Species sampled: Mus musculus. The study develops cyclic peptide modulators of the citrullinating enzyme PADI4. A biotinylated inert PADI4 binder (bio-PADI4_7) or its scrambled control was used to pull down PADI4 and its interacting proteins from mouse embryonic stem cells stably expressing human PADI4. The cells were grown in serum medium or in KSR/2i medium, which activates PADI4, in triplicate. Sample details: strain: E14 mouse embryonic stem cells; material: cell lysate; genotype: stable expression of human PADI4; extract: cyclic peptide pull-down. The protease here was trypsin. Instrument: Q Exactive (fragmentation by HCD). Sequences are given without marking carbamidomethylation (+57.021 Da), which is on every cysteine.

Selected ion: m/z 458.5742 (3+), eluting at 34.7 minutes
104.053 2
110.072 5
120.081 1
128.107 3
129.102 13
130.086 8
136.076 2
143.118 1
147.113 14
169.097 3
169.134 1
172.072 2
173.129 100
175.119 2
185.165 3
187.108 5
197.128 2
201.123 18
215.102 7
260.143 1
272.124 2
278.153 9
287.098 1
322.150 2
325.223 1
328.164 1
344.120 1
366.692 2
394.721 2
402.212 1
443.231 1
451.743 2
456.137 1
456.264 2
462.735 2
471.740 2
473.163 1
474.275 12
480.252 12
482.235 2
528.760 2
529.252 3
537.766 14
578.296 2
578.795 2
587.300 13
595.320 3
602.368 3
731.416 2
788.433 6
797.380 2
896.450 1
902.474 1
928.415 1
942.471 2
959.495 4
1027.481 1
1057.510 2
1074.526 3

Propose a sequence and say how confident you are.
* SLVDGNGEKPVMK (secure, 99%)

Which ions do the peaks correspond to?
147.11: y1
278.15: y2
474.28: y4
602.37: y5
731.42: y6
788.43: y7
394.72: y7++
902.47: y8
451.74: y8++
959.50: y9
480.25: y9++
1074.53: y10
537.77: y10++
587.30: y11++
201.12: b2
129.10: y1-H2O
130.09: y1-NH3
260.14: y2-H2O
456.26: y4-H2O
443.23: y8-NH3++
942.47: y9-NH3
471.74: y9-NH3++
528.76: y10-H2O++
529.25: y10-NH3++
578.30: y11-H2O++
173.13: a2
169.13: internal-PV-CO
172.07: internal-GN
187.11: internal-VD-CO
197.13: internal-PV
215.10: internal-VD
272.12: internal-VDG
287.10: internal-DGN
325.22: internal-KPV
344.12: internal-DGNG
104.05: imm(M)
578.80: y11-H2O++ isotope

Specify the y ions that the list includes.
y1, y2, y4, y5, y6, y7, y8, y9, y10 and y11.

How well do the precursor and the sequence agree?
Against the calculated m/z of 458.5746, the error is -0.9 ppm.